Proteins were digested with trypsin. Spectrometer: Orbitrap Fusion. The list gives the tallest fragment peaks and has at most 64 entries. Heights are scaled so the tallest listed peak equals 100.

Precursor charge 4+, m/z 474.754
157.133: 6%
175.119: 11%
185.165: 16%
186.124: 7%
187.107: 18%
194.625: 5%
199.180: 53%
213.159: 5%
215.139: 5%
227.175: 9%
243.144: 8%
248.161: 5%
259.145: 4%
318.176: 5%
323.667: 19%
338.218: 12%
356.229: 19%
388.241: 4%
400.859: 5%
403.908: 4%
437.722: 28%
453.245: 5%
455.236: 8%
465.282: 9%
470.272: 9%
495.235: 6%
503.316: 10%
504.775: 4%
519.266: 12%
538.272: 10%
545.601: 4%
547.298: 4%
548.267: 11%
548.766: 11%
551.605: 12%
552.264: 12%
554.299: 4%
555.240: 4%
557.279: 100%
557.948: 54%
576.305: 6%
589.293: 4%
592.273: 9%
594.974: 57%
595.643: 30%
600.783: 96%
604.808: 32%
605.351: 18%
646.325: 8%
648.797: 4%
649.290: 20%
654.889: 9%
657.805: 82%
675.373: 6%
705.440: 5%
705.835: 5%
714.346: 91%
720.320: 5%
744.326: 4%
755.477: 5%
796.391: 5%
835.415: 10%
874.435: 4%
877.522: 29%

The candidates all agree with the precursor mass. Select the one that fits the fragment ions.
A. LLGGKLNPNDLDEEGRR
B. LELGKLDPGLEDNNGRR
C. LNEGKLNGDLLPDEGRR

A

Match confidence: 0.99
Annotated peaks:
y1 175.12
int. GK 186.12
y3^2 194.63
a2 199.18
b2 227.18
int. GGK 243.14
y4^2 259.15
y5^2 323.67
int. KLN 356.23
y3 388.24
y10^3 400.86
y7^2 437.72
y8^2 495.24
y13^3 519.27
y14^3 538.27
int. PNDLD 555.24
y15^3 557.28
y10-17^2 592.27
y16^3 594.97
y10^2 600.78
y5 646.33
y11-18^2 648.80
y11-17^2 649.29
y11^2 657.81
y12-17^2 705.84
y12^2 714.35
y6-17 744.33
y15^2 835.42
y7 874.44